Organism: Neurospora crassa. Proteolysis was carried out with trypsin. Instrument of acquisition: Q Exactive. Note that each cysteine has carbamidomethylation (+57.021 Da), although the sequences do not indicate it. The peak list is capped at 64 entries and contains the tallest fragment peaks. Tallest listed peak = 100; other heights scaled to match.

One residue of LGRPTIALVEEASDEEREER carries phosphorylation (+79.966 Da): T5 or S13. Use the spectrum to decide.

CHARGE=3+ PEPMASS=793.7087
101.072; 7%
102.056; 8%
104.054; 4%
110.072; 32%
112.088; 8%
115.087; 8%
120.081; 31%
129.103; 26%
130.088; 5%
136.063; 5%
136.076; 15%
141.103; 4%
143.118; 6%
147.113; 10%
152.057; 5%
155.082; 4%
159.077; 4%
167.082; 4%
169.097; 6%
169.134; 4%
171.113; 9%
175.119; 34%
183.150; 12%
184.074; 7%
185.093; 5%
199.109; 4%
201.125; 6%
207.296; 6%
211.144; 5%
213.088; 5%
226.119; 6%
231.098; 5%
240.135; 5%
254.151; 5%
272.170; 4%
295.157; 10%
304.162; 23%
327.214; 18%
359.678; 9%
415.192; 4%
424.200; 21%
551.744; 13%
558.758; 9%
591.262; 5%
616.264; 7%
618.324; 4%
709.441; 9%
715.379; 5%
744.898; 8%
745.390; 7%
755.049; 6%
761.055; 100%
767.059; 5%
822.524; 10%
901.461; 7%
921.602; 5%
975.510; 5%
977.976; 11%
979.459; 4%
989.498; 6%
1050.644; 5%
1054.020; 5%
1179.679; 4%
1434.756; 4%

S13 fits b7 at 709.441, b8 at 822.524 and b10 at 1050.644; the alternative, T5, fails to. The site is S13, that is, LGRPTIALVEEAS[Phospho]DEEREER.

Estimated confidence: confident
Fragment assignments: 102.056 (immonium E), 112.088 (immonium R-NH3), 143.118 (a2), 171.113 (b2), 175.119 (y1), 199.109 (PT internal), 295.157 (y4++), 304.162 (y2), 327.214 (b3), 359.678 (y5++), 415.192 (y3-H2O), 424.200 (y6++), 551.744 (y9-H3PO4++), 616.264 (y10-H3PO4++), 709.441 (b7), 761.055 (precursor-H3PO4+++), 822.524 (b8), 921.602 (b9), 977.976 (y17-H3PO4++), 989.498 (b18-H3PO4++), 1050.644 (b10), 1054.020 (b19-H3PO4++), 1179.679 (b11), 1434.756 (b14-H3PO4)